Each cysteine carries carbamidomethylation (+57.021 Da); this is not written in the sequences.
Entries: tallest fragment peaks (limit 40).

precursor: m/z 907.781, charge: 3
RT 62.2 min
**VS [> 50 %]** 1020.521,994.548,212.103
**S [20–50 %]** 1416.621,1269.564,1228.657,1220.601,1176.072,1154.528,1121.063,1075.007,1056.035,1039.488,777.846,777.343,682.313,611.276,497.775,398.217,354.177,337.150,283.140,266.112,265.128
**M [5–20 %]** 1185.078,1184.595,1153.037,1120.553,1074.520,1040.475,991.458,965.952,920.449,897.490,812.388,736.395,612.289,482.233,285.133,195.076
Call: NPAAQEAPSEQVAEAPHPPGTPAWLR (probable, 90%)
Calculated mass: 2720.3307 Da | Bond coverage: 10 of 25 | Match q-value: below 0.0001 | From protein: Non-ribosomal peptide synthase (MXAN_4414, Q1D438) | Residues: 583-608 | Species: Myxococcus xanthus | Neutral mass: 2720.321 Da
Annotated peaks:
994.55	y9
1020.52	y19^2+
212.10	b2
1228.66	y11
1056.04	y20^2+
1121.06	y21^2+ isotope
283.14	b3
354.18	b4
266.11	b3-NH3
337.15	b4-NH3
682.31	b7
1176.07	y22-NH3^2+
611.28	b6
497.78	y9^2+
265.13	b3-H2O
1120.55	y21^2+
1184.60	y22^2+
482.23	b5
897.49	y8
195.08	b2-NH3
1040.48	b21^2+

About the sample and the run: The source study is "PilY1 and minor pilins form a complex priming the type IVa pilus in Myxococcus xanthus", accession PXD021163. Sample organism: Myxococcus xanthus DK 1622. The sample: strain: DK1622 derivative. The protease used was trypsin. The instrument in this experiment was Q Exactive.